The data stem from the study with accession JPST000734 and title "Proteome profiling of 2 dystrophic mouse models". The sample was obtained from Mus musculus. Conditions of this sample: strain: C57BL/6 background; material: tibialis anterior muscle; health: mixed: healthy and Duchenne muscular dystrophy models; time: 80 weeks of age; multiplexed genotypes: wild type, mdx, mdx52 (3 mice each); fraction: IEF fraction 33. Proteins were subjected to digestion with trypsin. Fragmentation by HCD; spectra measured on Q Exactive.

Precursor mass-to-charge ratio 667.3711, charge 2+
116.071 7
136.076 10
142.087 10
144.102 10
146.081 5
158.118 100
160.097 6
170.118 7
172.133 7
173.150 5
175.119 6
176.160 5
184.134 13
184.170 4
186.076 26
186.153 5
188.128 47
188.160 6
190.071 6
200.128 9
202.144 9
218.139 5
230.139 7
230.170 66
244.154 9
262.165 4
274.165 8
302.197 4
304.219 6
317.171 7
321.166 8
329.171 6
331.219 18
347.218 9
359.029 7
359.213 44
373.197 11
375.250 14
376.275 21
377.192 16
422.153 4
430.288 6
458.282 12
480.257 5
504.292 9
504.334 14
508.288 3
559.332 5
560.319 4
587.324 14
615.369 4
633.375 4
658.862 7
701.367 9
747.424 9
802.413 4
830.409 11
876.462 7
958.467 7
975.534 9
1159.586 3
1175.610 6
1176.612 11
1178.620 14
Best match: (+229.16)-VEENEQK(+229.16)
Est. probability: 0.55
Lower-ranked matches: (+229.16)-EVENEQK(+229.16) 0.40
The order of two neighbouring residues is in doubt.
Neutral mass: 1332.728 Da
Fragment ions (first sequence):
y1	376.28
y2	504.33
y3	633.38
y4	747.42
y5	876.46
b2	458.28
b3	587.32
b4	701.37
b5	830.41
b6	958.47
y3-H2O	615.37
a2	430.29
a3	559.33
a5	802.41
precursor-NH3²⁺	658.86
cleaved tag	230.17